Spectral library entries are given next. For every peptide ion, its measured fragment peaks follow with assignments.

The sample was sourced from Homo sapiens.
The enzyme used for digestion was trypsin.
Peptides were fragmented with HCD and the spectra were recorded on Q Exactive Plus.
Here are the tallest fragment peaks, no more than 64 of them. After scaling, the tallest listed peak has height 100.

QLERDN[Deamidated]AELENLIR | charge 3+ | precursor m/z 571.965
101.0713,15 "a1"
102.0555,25 "E immonium"
110.0714,12
120.0810,100
129.1026,11
130.0862,11
136.0756,31
147.1128,9
157.1335,12
169.0975,7
175.1193,49 "y1"
177.1020,46
185.0921,9
185.1286,9
197.1282,20
205.0974,13
215.1386,17
221.1284,97
243.1336,14
245.0769,10
249.1229,18
250.1194,13
263.1042,11
264.1508,10 "b4^2"
288.2032,13 "y2"
312.6578,25 "b5-H2O^2"
364.1501,15
370.1724,34 "b6-H2O^2"
401.2862,8 "y3"
405.6923,7 "b7-H2O^2"
436.2162,7
444.2458,24
466.2417,16
470.2123,9 "b8-H2O^2"
493.1946,9
515.3307,34 "y4"
517.2587,8
537.2779,47
545.2869,15
559.9585,8
565.9576,23 "p-H2O^3"
623.2950,27
644.3719,37 "y5"
650.3626,22
686.3733,9
696.3180,8
714.3105,7
717.8942,13
736.3975,9
736.8707,9 "y12^2"
740.3229,21 "b6-NH3"
757.4592,22 "y6"
758.4501,8
779.4037,24
793.4131,9 "y13^2"
795.3970,10
811.3565,16 "b7-NH3"
812.4412,8
843.3573,10
856.4798,11
886.4971,11 "y7"
894.4297,76
940.3805,16
957.5707,13
Match confidence: highly likely

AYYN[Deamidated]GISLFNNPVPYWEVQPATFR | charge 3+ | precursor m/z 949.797
120.0810,14 "F immonium"
136.0757,22 "Y immonium"
154.8551,6
154.9663,2
159.0911,9 "W immonium"
169.1335,14 "int PV-CO"
173.1281,2
175.1184,6 "y1"
197.1282,1 "int PV"
207.1128,16 "a2"
212.1028,1 "int NP"
229.0932,3 "int NN"
233.1284,21 "int PY-CO"
235.1072,13 "b2"
243.1347,2
261.1232,13 "int PY"
262.1199,2 "int FN"
294.1442,1
299.1018,1
311.1709,2 "int NPV"
316.1281,5 "int WE"
322.1855,2 "y2"
353.1479,1
357.1740,1 "int EVQ"
359.1339,2
376.1609,2 "int FNN"
415.1955,2 "int WEV"
423.2349,2 "y3"
425.2093,1
447.2002,6 "int PYW"
472.2125,1
548.2484,2
555.2541,2
559.2484,2
576.2493,12
591.3250,34 "y5"
629.7883,2
655.3123,3 "a6"
665.2963,2 "b6-H2O"
675.3145,4 "int PYWEV"
683.3026,5 "b6"
684.3217,1
697.3491,8 "y11^2"
702.3534,5 "y6-NH3"
719.3818,16 "y6"
755.3771,2
803.3771,5 "int PYWEVQ"
804.3609,2
818.4521,20 "y7"
883.4118,2 "b8"
947.4930,19 "y8"
1006.4637,1
1024.4700,4
1060.5505,2
1115.5714,2 "y9-H2O"
1133.5785,19 "y9"
1241.5468,6 "b11-NH3"
1242.5706,1
1258.5706,10 "b11"
1296.6368,7 "y10"
1375.6642,1
1393.6888,100 "y11"
1398.1121,1
1454.7034,2 "b13"
Match confidence: highly likely

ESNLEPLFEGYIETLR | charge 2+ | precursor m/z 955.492
101.0712,11
120.0809,5 "F immonium"
129.1026,8
136.0754,7 "Y immonium"
147.1128,3
148.6352,5
148.7465,3
171.0760,3
175.1191,7 "y1"
182.0811,6
183.1488,5 "int PL-CO"
198.0863,6
199.0709,4 "b2-H2O"
200.1386,5 "int NL-CO"
201.1232,3
202.0820,4 "int SN"
211.1439,5 "int PL"
216.0978,15
228.1343,5 "int NL"
243.1332,12 "int LE"
249.0897,3
253.1183,4
258.1075,3
260.1067,2
295.1017,6
300.1539,6
312.1284,7
313.1135,26 "b3-H2O"
315.1659,4 "int SNL"
330.1408,12
357.1740,6 "int NLE"
358.2126,3 "int PLF"
371.1895,3
381.1767,4
389.2493,5 "y3"
397.2153,3
398.2038,15
401.2029,3
415.2286,5
425.2155,8
426.1974,13 "b4-H2O"
429.1981,7
443.2247,8
518.2927,3 "y4"
537.2289,4
554.2557,13
555.2436,5 "b5-H2O"
560.2395,3
571.3059,4
572.2646,5
573.3221,5
669.3527,4 "y11^2"
693.3563,3
851.4622,14 "y7"
945.9868,9
980.5009,11 "y8"
1063.5382,6
1127.5688,14 "y9"
1176.6234,4
1240.6575,4 "y10"
1337.7106,100 "y11"
1448.7206,3
1466.7507,15 "y12"
1579.8175,4 "y13"
Match confidence: highly likely